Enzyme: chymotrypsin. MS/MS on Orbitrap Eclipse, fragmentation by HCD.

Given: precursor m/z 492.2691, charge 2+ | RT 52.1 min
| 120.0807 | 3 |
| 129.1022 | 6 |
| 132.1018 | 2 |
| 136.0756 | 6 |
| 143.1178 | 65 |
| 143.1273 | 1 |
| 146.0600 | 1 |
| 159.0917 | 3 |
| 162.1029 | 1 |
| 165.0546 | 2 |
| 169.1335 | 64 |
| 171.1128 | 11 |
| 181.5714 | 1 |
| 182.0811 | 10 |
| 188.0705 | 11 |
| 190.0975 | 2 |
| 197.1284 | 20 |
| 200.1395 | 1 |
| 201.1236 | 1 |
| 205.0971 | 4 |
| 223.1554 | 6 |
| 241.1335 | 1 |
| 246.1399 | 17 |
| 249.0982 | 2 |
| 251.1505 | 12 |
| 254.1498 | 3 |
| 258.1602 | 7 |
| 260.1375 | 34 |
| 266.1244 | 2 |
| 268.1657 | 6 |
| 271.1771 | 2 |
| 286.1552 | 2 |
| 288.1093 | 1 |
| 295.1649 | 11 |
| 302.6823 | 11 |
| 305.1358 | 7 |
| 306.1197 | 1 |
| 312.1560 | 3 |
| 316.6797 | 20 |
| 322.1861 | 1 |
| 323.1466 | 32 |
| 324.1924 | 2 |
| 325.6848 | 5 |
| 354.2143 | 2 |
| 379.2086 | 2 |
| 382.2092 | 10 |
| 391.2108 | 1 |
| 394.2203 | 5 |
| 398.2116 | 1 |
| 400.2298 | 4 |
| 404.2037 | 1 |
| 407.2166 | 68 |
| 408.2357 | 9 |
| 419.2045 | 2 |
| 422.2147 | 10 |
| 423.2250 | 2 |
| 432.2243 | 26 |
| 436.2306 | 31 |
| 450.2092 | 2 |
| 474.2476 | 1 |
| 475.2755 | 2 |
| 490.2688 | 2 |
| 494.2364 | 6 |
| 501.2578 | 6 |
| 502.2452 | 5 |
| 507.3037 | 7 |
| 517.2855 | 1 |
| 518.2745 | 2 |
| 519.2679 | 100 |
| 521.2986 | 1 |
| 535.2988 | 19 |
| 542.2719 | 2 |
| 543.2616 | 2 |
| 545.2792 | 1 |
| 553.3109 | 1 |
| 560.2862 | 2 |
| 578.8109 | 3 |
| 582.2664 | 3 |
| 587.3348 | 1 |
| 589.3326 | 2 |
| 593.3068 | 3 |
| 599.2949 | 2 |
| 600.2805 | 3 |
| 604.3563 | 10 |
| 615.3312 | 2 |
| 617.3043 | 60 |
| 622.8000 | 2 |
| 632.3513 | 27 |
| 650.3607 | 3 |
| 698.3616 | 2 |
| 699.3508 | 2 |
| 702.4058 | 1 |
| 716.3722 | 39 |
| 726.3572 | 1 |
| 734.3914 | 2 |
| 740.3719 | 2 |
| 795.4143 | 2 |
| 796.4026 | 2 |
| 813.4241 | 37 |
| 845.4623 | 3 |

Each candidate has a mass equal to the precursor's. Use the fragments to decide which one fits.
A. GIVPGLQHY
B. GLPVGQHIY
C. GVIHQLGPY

The answer is B, GLPVGQHIY. Matched ions (b and y): 6 for A, 10 for B and 2 for C.

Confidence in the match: very high
Annotated peaks:
- 136.0756: Imm-Y
- 143.1178: a2
- 171.1128: b2
- 182.0811: y1
- 254.1498: int(PVG)
- 268.1657: b3
- 295.1649: y2
- 323.1466: int(GQH)
- 379.2086: int(QHI)
- 382.2092: int(PVGQ)
- 407.2166: y7^2+
- 422.2147: int(VGQH)
- 432.2243: y3
- 436.2306: int(GQHI)
- 519.2679: int(PVGQH)
- 542.2719: y4-H2O
- 543.2616: y4-NH3
- 560.2862: y4
- 600.2805: y5-NH3
- 617.3043: y5
- 632.3513: int(PVGQHI)
- 699.3508: y6-NH3
- 716.3722: y6
- 796.4026: y7-NH3
- 813.4241: y7